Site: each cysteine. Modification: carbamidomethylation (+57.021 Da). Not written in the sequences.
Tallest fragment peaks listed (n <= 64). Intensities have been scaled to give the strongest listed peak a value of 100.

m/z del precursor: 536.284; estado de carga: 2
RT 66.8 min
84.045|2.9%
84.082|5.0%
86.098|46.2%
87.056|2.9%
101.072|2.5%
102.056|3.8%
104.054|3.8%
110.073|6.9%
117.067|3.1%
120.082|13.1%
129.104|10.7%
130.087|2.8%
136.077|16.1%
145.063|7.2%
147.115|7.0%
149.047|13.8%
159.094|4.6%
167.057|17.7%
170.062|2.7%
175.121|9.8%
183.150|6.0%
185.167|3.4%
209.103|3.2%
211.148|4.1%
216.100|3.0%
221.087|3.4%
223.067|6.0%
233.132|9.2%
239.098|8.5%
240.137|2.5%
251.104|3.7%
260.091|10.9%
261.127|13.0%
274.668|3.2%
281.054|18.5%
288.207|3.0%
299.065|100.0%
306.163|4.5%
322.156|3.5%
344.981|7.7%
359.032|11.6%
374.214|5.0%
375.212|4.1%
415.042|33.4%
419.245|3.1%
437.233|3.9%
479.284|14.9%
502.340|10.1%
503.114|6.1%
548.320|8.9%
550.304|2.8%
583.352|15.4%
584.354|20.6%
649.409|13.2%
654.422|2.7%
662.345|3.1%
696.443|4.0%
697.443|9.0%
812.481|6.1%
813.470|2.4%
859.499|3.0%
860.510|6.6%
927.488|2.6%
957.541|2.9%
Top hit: SGDYFTLLR (highly likely)
Molecular formula: C49H74N12O15
Monoisotopic mass: 1070.5397 Da
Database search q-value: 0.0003
Measured neutral mass: 1070.553 Da
Peak labels: 175.121: y1 +R | 288.207: y2 +L | 502.340: y4 +TL | 649.409: y5 +F | 812.481: y6 +Y | 145.063: b2 +SG | 260.091: b3 +D | 117.067: a2 | 86.098: imm(L/I) | 120.082: imm(F) | 136.077: imm(Y)

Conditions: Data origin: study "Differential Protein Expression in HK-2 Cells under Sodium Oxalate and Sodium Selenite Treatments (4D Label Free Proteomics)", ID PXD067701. Material from Homo sapiens was analysed. Recorded for this sample: strain: HK-2; material: cells. enzyme=trypsin. The mass spectrometer used was Q Exactive, with HCD as the fragmentation method.